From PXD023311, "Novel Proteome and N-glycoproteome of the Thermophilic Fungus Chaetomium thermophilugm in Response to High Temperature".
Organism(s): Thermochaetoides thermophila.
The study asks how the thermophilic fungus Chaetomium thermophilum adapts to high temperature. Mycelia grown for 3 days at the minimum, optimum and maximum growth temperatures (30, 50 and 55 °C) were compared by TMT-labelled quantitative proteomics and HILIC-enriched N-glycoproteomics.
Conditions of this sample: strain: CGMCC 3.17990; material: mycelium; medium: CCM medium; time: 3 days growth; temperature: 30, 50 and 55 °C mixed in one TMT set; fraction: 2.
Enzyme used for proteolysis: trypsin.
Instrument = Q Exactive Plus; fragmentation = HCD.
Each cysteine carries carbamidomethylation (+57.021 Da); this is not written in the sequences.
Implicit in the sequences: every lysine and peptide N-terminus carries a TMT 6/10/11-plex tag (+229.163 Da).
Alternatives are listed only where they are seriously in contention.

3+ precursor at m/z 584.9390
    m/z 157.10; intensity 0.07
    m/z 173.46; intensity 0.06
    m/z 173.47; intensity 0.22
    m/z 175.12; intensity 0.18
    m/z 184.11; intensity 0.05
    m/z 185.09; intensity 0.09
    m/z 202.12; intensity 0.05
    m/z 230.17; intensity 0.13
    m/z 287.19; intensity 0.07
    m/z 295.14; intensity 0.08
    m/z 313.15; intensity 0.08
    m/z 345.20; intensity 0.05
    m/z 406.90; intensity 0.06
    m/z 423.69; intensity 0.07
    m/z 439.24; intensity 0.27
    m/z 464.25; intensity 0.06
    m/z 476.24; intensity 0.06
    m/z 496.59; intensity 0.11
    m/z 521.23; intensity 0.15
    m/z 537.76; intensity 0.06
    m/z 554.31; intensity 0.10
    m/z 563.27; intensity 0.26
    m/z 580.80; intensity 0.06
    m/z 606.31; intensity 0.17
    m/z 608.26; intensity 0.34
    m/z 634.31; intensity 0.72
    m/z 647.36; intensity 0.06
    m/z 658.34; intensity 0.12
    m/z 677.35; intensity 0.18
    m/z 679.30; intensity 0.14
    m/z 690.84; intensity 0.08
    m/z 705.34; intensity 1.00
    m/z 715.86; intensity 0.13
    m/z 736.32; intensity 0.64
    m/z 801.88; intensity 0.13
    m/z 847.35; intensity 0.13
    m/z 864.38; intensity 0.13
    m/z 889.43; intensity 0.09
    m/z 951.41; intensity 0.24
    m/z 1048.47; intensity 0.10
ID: DMSAAPSQGASGSSDR [near certain, 99%]
PTMs: only the fixed ones; Precursor mass error: +0.3 ppm; Share of listed intensity explained: 75%; Bonds covered: 12 of 15; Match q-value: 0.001; Organism: Chaetomium thermophilum; Measured neutral mass: 1751.795 Da
Ions assigned: 175.12 [y1]; 521.23 [y5]; 608.26 [y6]; 679.30 [y7]; 736.32 [y8]; 864.38 [y9]; 951.41 [y10]; 1048.47 [y11]; 345.20 [b1]; 476.24 [b2]; 563.27 [b3]; 634.31 [b4]; 705.34 [b5]; 889.43 [b7]; 847.35 [y9-NH3]; 423.69 [y9-H2O^2+]; 606.31 [a4]; 677.35 [a5]; 157.10 [int(PS-CO)]; 185.09 [int(PS)]; 295.14 [int(PSQ-H2O)]; 313.15 [int(PSQ)]; 230.17 [cleaved tag]